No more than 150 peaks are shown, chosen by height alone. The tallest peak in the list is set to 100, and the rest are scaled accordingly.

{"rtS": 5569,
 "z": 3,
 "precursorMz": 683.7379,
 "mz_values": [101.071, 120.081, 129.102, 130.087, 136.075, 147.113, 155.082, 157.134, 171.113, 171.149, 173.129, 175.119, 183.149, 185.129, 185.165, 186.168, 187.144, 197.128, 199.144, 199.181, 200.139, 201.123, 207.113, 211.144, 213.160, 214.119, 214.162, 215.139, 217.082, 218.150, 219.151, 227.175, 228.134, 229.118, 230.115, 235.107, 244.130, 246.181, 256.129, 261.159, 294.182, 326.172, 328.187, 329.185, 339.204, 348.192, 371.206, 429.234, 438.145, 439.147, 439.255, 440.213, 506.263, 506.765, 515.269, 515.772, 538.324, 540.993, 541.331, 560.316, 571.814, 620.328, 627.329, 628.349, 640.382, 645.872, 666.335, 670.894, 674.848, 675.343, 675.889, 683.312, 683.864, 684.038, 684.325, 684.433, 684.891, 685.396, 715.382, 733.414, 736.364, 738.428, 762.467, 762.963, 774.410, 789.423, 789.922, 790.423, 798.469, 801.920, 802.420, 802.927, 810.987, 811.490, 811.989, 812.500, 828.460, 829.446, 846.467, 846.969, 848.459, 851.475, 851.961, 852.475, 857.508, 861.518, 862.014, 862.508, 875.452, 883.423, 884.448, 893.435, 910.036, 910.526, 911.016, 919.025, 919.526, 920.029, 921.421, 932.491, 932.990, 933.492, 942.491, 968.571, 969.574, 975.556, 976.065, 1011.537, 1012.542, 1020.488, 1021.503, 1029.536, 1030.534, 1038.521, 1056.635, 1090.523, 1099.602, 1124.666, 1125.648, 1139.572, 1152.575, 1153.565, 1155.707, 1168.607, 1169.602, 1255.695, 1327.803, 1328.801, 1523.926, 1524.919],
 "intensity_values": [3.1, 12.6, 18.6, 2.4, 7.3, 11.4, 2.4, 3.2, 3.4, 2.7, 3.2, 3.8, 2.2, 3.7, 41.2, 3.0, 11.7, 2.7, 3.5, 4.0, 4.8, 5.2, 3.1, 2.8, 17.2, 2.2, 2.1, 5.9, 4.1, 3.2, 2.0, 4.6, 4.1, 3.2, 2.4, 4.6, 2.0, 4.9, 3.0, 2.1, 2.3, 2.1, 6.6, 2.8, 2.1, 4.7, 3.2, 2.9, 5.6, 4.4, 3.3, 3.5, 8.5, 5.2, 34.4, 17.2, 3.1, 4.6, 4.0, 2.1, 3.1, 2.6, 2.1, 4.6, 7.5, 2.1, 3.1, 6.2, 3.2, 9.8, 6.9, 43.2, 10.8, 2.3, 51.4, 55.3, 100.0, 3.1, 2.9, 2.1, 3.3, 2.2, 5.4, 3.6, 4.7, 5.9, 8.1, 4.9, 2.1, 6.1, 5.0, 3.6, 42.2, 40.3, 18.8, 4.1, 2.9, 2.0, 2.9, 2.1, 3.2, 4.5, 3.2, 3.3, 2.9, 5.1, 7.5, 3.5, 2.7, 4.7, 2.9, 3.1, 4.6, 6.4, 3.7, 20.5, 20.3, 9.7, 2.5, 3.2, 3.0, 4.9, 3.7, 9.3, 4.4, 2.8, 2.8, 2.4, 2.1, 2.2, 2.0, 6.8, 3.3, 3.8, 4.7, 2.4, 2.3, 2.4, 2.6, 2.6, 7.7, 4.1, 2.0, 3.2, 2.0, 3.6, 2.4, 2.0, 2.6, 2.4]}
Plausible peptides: {"VIDTPPVTAVAKDGIQLIAK": "almost certain, 99%"}
PTMs: none
Matched intensity: 32%
Bonds covered: 11 of 19
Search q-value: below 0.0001
Precursor neutral mass: 2048.192 Da
Order not fixed by the main ion series: P6-V7, T8-A9, A11-K12, D13-I18
Fragment ions:
y16(2+): 810.987
a2: 185.165
y16(2+) isotope: 811.490
y18(2+): 919.025
y18(2+) isotope: 919.526
y16(2+) 2nd isotope: 811.989
y1-H2O: 129.102
b2: 213.160
y1: 147.113
y18(2+) 2nd isotope: 920.029
y9-NH3: 968.571
y17(2+) isotope: 862.014
b3: 328.187
y15(2+): 762.467
y2-NH3: 201.123
y17(2+): 861.518
y2-H2O: 200.139
y10: 1056.635
b17-NH3(2+): 851.475
y9-NH3 isotope: 969.574
y15(2+) isotope: 762.963
y17(2+) 2nd isotope: 862.508
y2: 218.150
imm. Q: 101.071
a2 isotope: 186.168
b4: 429.234
y8: 857.508
y19(2+) isotope: 976.065
y19(2+): 975.556
y15: 1523.926
y1-NH3: 130.087
y15 isotope: 1524.919
y13: 1327.803
internal-PPV: 294.182
b2 isotope: 214.162
y11: 1155.707
y13 isotope: 1328.801

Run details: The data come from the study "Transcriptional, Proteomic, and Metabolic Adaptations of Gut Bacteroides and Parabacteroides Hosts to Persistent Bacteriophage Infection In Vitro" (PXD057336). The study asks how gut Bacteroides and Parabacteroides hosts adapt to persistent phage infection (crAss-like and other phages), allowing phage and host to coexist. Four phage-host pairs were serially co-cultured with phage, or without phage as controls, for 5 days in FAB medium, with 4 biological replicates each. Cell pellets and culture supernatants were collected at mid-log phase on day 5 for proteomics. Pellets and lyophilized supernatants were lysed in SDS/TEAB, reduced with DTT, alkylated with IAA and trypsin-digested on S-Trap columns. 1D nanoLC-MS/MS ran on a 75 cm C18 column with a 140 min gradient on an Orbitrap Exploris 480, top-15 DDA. enzyme=trypsin. Data were collected with HCD fragmentation on Orbitrap Exploris 480.